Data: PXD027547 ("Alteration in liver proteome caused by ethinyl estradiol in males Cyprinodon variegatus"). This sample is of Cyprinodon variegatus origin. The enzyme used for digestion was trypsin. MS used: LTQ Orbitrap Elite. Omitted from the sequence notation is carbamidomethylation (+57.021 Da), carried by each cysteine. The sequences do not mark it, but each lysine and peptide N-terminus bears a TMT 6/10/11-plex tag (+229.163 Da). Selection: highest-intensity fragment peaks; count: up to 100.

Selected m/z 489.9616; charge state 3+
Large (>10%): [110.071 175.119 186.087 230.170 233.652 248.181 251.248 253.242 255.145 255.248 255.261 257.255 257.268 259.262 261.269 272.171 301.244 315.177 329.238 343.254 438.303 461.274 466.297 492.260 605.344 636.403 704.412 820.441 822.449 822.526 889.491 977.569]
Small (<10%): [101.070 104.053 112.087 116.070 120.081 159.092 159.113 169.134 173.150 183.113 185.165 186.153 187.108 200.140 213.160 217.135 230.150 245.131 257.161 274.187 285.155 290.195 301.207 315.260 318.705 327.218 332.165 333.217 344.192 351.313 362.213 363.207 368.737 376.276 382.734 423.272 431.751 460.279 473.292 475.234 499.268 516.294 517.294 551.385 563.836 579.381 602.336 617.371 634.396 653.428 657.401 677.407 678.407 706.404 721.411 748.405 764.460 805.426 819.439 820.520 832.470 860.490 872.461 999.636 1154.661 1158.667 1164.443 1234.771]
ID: VHIGQVIMSVR [near certain]
Molecular formula: C62[13C]4H115N18[15N]O16S
Calculated monoisotopic mass: 1466.8594 Da
Precursor mass error: +2.4 ppm
Matched intensity: 38%
Bond coverage: 9 of 10
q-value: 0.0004
Precursor neutral mass: 1466.863 Da
Order taken from the database: M8-S9
Peak assignments:
imm(Q)	101.070
imm(M)	104.053
imm(H)	110.071
imm(R-NH3)	112.087
y1	175.119
intact tag	230.170
b2²⁺	233.652
y2-NH3	257.161
y2	274.187
int(GQV)	285.155
b3²⁺	290.195
a1	301.244
b4²⁺	318.705
b1	329.238
int(IMS)	332.165
y3-NH3	344.192
b5²⁺	382.734
a2	438.303
b2	466.297
y4-NH3	475.234
y4	492.260
a3	551.385
b3	579.381
y5	605.344
b4	636.403
y6	704.412
b5	764.460
y7	832.470
y8-NH3	872.461
y8	889.491